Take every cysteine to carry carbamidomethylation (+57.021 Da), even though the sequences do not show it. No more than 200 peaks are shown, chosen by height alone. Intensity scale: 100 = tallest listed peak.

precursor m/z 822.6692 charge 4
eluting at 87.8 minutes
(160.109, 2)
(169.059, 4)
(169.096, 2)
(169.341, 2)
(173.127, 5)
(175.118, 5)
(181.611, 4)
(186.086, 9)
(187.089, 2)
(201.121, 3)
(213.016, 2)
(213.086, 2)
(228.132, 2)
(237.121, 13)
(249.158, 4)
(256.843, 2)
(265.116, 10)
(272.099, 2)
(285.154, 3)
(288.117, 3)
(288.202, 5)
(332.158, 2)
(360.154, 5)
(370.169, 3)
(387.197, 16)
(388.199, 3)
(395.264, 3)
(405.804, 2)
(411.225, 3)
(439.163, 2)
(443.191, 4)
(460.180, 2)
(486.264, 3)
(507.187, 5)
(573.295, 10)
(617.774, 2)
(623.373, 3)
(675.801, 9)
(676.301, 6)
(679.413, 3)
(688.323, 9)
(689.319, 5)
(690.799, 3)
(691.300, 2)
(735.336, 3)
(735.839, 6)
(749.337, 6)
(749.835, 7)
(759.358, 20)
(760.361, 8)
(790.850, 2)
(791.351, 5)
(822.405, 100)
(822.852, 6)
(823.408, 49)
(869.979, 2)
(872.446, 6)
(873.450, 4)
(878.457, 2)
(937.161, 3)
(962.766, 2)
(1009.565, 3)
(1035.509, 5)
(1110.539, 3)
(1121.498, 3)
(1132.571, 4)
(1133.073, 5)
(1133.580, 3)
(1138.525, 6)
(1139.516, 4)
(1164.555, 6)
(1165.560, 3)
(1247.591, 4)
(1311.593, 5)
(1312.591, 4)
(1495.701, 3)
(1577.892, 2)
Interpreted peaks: 169.06 [b2-NH3]; 175.12 [y1]; 186.09 [b2]; 187.09 [b2 13C]; 228.13 [int(GVA)]; 285.15 [b3]; 288.12 [int(TEG)]; 370.17 [y3-NH3]; 387.20 [y3]; 388.20 [y3 13C]; 395.26 [int(PALL)]; 486.26 [y4]; 573.30 [y5]; 623.37 [int(PALLLD)]; 679.41 [b7]; 688.32 [y6]; 759.36 [y7]; 760.36 [y7 13C]; 872.45 [y8]; 873.45 [y8 13C]; 1035.51 [y9]; 1164.56 [y10]; 1165.56 [y10 13C]; 1247.59 [y11-CH4SO]; 1311.59 [y11]; 1312.59 [y11 13C]; 1495.70 [y13]
Leading candidate: GQVPALLLDDGTLLTEGVAIM(+15.99)Q(+0.98)YLADSVPDR
How sure: 90%
Molecular formula: C144H235N35O50S
Bonds covered: 14 of 30
Precursor neutral mass: 3286.648 Da

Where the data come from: Digestion: trypsin. The spectra come from Orbitrap Fusion Lumos, and fragmentation was by HCD.